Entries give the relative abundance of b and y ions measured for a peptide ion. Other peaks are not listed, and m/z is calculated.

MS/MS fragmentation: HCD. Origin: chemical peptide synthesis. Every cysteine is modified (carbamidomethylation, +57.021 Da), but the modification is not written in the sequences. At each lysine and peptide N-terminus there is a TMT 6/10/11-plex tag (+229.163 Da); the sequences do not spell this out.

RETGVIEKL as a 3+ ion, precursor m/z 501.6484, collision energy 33
• [132.102, 8] (y1)
• [258.161, 8] (b2^2)
• [337.195, 17] (b4^2)
• [386.729, 42] (b5^2)
• [443.271, 50] (b6^2)
• [489.360, 92] (y2)
• [507.793, 67] (b7^2)
• [618.402, 100] (y3)
• [731.486, 42] (y4)
• [772.451, 17] (b5)

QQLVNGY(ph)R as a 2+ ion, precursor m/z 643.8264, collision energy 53
• [175.119, 100] (y1)
• [358.229, 77] (b1)
• [418.149, 6] (y2)
• [475.170, 13] (y3)
• [486.287, 90] (b2)
• [589.213, 7] (y4)
• [599.371, 24] (b3)
• [688.281, 6] (y5)
• [698.440, 7] (b4)

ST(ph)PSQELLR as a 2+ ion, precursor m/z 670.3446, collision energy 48
• [175.119, 100] (y1)
• [288.203, 12] (y2)
• [317.202, 27] (b1)
• [401.287, 22] (y3)
• [498.216, 6] (b2)
• [530.330, 6] (y4)
• [658.388, 4] (y5)
• [745.420, 4] (y6)
• [842.473, 23] (y7)

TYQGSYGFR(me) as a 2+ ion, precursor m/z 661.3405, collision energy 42
• [189.135, 100] (y1)
• [331.218, 46] (b1)
• [336.203, 4] (y2)
• [393.224, 7] (y3)
• [494.281, 23] (b2)
• [556.288, 6] (y4)
• [622.340, 15] (b3)
• [643.320, 5] (y5)
• [679.361, 17] (b4)
• [700.341, 11] (y6)
• [766.393, 24] (b5)
• [828.400, 5] (y7)
• [929.457, 6] (b6)
• [986.478, 12] (b7)
• [991.463, 8] (y8)
• [1133.547, 2] (b8)

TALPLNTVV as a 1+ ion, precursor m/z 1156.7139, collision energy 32
• [331.218, 12] (b1)
• [402.255, 55] (b2)
• [515.339, 100] (b3)
• [612.392, 6] (b4)
• [642.382, 7] (y6)
• [725.476, 14] (b5)
• [755.466, 2] (y7)
• [839.519, 14] (b6)
• [940.567, 14] (b7)
• [1039.635, 7] (b8)